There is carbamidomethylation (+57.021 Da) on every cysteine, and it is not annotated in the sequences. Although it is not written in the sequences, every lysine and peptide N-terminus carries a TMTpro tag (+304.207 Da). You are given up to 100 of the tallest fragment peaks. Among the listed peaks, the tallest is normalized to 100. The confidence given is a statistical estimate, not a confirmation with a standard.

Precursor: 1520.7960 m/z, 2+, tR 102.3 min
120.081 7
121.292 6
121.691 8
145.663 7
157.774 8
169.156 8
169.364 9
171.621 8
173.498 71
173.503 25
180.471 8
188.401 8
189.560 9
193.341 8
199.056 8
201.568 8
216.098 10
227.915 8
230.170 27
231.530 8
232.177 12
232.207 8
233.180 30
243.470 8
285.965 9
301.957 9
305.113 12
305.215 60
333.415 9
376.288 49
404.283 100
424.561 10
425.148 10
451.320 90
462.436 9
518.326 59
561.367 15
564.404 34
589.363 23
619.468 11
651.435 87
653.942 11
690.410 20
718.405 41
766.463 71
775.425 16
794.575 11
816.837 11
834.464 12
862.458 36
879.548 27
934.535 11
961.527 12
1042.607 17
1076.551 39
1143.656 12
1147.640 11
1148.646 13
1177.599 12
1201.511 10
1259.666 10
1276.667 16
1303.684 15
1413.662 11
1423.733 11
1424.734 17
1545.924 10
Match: VNAEGSVDTVFSQVCTYLDSLK
Confidence: secure
Monoisotopic mass: 3039.5720 Da | Matched intensity: 66% | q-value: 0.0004 | Observed mass: 3039.577 Da | Residues the ladder does not order: S12-V14
Peak assignments:
120.081	F immonium
216.098	SQ internal
305.215	intact tag
376.288	a1
404.283	b1
425.148	CTY internal
451.320	y1
518.326	b2
561.367	a3
564.404	y2
589.363	b3
651.435	y3
690.410	a4
718.405	b4
766.463	y4
775.425	b5
834.464	a6
862.458	b6
879.548	y5
961.527	b7
1042.607	y6
1076.551	b8
1143.656	y7
1177.599	b9
1276.667	b10
1303.684	y8
1423.733	b11
1424.734	b11 isotope

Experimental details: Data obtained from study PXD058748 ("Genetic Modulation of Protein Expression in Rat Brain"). The sample comes from Rattus norvegicus. Sample details: material: whole brain. Digestion was done with trypsin. Fragment spectra were generated by HCD and measured on Orbitrap Fusion.